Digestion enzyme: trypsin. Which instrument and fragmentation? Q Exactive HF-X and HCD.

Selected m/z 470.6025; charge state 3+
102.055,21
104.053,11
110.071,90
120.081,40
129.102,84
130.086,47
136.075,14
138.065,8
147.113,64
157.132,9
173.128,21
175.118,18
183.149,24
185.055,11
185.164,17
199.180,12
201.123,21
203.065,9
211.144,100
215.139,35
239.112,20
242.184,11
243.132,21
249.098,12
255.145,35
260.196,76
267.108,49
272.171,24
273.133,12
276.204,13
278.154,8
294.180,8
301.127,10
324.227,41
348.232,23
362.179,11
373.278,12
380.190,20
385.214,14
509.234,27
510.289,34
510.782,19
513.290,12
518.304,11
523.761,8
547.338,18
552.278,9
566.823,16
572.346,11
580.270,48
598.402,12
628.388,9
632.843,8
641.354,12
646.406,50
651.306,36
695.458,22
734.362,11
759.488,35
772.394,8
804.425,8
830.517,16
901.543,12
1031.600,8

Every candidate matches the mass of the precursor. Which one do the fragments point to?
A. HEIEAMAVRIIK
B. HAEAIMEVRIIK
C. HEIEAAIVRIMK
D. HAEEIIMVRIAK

C, i.e. HEIEAAIVRIMK. b and y ions matched in the spectrum: 9 for A, 3 for B, 14 for C and 3 for D.

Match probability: 99%
Interpreted peaks: 110.071 is immonium H, 129.102 is y1-18, 147.113 is y1, 646.406 is y5, 267.108 is b2, 580.270 is b5, 130.086 is y1-17, 651.306 is b6, 215.139 is internal-EI-28, 759.488 is y6, 510.289 is b9^2, 509.234 is b4, 243.132 is internal-EI, 102.055 is immonium E, 380.190 is b3, 239.112 is a2, 547.338 is y4, 566.823 is b10^2, 830.517 is y7, 249.098 is b2-18, 104.053 is immonium M, 572.346 is y10^2, 362.179 is b3-18, 552.278 is a5, 278.154 is y2